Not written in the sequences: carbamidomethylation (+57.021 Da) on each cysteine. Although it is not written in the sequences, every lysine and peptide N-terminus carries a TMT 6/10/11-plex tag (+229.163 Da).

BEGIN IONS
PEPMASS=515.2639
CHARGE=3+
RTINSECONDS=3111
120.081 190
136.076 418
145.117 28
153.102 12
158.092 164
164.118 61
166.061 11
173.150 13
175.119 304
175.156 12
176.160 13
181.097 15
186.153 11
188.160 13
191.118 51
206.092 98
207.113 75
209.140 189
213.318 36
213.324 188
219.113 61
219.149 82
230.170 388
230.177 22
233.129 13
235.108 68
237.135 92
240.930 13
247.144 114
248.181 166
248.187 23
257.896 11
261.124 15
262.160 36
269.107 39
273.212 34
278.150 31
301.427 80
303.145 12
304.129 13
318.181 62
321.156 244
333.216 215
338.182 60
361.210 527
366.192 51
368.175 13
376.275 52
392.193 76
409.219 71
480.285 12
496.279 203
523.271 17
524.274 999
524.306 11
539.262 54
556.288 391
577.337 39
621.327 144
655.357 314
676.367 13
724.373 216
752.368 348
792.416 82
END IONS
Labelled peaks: 175.119 = y1, 338.182 = y2, 409.219 = y3, 556.288 = y4, 655.357 = y5, 792.416 = y6, 361.210 = b1, 524.274 = b2, 621.327 = b3, 752.368 = b4, 158.092 = y1-NH3, 321.156 = y2-NH3, 392.193 = y3-NH3, 539.262 = y4-NH3, 333.216 = a1, 496.279 = a2, 724.373 = a4, 191.118 = internal-FA-CO, 207.113 = internal-AY-CO, 209.140 = internal-HV-CO, 219.113 = internal-FA, 219.149 = internal-VF-CO, 233.129 = internal-YP-CO, 235.108 = internal-AY, 237.135 = internal-HV, 247.144 = internal-VF, 261.124 = internal-YP, 269.107 = internal-MH, 318.181 = internal-VFA, 368.175 = internal-MHV, 120.081 = immonium F, 136.076 = immonium Y, 230.170 = intact tag
Match: MYPMHVFAYR
Probability correct: 0.99
Other contenders: none
Modified residues: only the fixed ones
Elemental formula: C70[13C]4H107N16[15N]O15S2
Error: +1.3 ppm
Intensity explained: 85%
Measured neutral mass: 1542.770 Da
Residues the ladder does not order: none

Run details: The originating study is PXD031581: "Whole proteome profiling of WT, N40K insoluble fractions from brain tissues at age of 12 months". The sample was sourced from Mus musculus. The sample: run type: fraction series; material: hippocampus; time: 12 months of age; extract: RIPA-insoluble fraction (8 M urea, 2% SDS); tmt mix: wild type and N40K transgenic; fraction: 36. Proteins were digested with trypsin. Setup: Q Exactive HF, HCD.